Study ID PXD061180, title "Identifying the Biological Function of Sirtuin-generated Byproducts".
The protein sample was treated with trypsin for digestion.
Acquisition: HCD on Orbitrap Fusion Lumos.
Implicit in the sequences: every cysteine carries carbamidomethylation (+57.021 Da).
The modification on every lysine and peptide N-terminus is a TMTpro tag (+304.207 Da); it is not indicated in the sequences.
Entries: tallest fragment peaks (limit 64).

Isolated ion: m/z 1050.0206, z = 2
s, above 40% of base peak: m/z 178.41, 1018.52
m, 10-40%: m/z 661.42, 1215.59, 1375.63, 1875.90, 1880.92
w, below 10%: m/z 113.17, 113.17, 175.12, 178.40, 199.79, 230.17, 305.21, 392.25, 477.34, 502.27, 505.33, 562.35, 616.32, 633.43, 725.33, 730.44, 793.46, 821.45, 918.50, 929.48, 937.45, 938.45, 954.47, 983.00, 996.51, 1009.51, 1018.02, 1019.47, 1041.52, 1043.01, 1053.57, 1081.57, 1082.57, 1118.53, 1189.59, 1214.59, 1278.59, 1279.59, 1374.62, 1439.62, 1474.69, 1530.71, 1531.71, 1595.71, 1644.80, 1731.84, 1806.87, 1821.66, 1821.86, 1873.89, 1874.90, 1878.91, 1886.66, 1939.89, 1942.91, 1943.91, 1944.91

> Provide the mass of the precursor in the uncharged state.
2098.027 Da, from (m/z − 1.00728) × 2.

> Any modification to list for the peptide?
Yes - oxidation on M10.

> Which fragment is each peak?
y1 +R: 175.12
y4 +QQA: 502.27
y5 +N: 616.32
y11: 1278.59
b1 +S: 392.25
b2 +L: 505.33
b3 +G: 562.35
b4 +V: 661.42
b5 +C: 821.45
b6 +P: 918.50
b7 +Y: 1081.57
y9-CH4SO: 954.47
y11-CH4SO: 1214.59
y12-CH4SO: 1374.62
y14-CH4SO: 1530.71
a2: 477.34
a4: 633.43
a5: 793.46
a7: 1053.57
precursor-CH4SO 2+: 1018.02
precursor-NH3 2+: 1041.52
tag ion: 305.21
b7 13C: 1082.57
y11-CH4SO 13C: 1215.59
y11 13C: 1279.59
y12-CH4SO 13C: 1375.63

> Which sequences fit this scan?
SLGVCPYPGM[+15.9949]TNQQAR
Confidence: high
Other contenders: SLGVCPYP[+15.9949]GMTNQQAR [very low]

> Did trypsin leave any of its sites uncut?
Zero missed sites.

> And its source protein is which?
Tyrosine-protein kinase Fer (FER, P16591), residues 755 to 770.

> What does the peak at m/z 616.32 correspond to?
The ion at m/z 616.32 is y5, corresponding to the last 5 residues (NQQAR), charge 1+.